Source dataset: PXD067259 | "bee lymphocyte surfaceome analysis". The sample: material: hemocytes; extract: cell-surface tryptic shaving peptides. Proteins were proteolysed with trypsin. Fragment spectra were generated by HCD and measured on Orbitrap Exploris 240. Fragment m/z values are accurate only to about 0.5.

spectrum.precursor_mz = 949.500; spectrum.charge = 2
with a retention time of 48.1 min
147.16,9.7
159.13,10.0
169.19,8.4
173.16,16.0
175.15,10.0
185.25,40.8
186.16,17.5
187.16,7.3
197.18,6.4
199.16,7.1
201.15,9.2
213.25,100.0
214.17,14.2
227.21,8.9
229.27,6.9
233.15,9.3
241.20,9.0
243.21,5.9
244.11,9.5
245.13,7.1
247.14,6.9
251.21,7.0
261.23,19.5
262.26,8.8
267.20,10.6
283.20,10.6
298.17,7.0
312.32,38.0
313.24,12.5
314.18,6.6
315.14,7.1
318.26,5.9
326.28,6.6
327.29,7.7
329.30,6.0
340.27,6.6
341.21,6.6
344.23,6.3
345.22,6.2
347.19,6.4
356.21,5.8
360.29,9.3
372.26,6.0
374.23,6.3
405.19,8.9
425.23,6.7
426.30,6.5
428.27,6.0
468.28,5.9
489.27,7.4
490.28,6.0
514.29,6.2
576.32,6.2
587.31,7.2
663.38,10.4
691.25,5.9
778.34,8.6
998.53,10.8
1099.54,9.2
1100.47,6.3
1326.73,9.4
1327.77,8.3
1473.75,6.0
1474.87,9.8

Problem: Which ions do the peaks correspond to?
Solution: 147.16 = y1+ | 261.23 = y2+ | 374.23 = y3+ | 489.27 = y4+ | 778.34 = y7+ | 998.53 = y9+ | 1099.54 = y10+ | 1326.73 = y13+ | 1473.75 = y14+ | 213.25 = b2+ | 312.32 = b3+ | 243.21 = y2-H2O+ | 356.21 = y3-H2O+ | 587.31 = y5-NH3+ | 185.25 = a2+ | 1100.47 = y10+ isotope | 1327.77 = y13+ isotope

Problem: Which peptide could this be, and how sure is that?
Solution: VLVIFGGLTGYSSDDINK
Probability: 99%

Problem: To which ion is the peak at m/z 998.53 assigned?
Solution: Peak m/z 998.53 -> y9+: the last 9 residues (GYSSDDINK), charge 1+.